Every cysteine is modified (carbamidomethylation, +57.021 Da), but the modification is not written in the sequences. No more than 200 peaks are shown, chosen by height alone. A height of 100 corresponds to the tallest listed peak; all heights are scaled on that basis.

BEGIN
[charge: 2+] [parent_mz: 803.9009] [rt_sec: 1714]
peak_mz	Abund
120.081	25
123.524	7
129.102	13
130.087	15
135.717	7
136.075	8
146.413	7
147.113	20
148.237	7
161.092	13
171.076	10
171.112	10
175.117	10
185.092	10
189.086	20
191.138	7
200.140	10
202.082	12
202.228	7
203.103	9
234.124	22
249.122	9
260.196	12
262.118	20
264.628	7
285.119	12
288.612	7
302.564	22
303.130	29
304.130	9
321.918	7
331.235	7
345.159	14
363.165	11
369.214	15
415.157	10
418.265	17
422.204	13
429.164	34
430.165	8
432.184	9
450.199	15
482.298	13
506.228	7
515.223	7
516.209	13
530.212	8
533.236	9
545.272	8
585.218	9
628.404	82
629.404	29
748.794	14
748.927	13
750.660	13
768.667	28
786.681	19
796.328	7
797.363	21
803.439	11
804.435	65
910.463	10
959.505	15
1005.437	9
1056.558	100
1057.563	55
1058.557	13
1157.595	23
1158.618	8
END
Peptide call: TSNFTPSEDPLSAIK
Est. probability: 0.99
Mods: none
Mass error: -0.9 ppm
Explained intensity: 62%
Bond coverage: 10 of 14
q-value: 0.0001
Species: Saccharomyces cerevisiae
Precursor neutral mass: 1605.787 Da
Interpreted peaks:
y1+ +K 147.113
y2+ +I 260.196
y3+ +A 331.235
y4+ +S 418.265
y6+ +PL 628.404
y9+ +SED 959.505
y10+ +P 1056.558
y11+ +T 1157.595
b2+ +TS 189.086
b3+ +N 303.130
b4+ +F 450.199
y1-H2O+ 129.102
y1-NH3+ 130.087
b2-H2O+ 171.076
b3-H2O+ 285.119
b4-H2O+ 432.184
b5-H2O+ 533.236
a2+ 161.092
a4+ 422.204
internal PS 185.092
internal SN 202.082
internal NF-CO 234.124
internal FT 249.122
internal NF 262.118
internal NFT-H2O 345.159
internal NFT 363.165
internal PLSA 369.214
internal PSED 429.164
internal PLSAI 482.298
immonium F 120.081
internal PSED M+1 430.165
y6+ M+1 629.404
y10+ M+1 1057.563

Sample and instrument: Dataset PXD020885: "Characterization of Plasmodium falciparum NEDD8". The sample was obtained from Saccharomyces cerevisiae. Sample conditions: strain: BY4741; material: anti-HA immunoprecipitate of cell lysate; genotype: rub1 deletion expressing HA-tagged P. falciparum NEDD8; treatment: anti-HA immunoprecipitation; medium: YPD; extract: in-gel tryptic digest. The sample was digested using trypsin. The peptide ions were fragmented by HCD; the mass spectrometer was Q Exactive HF.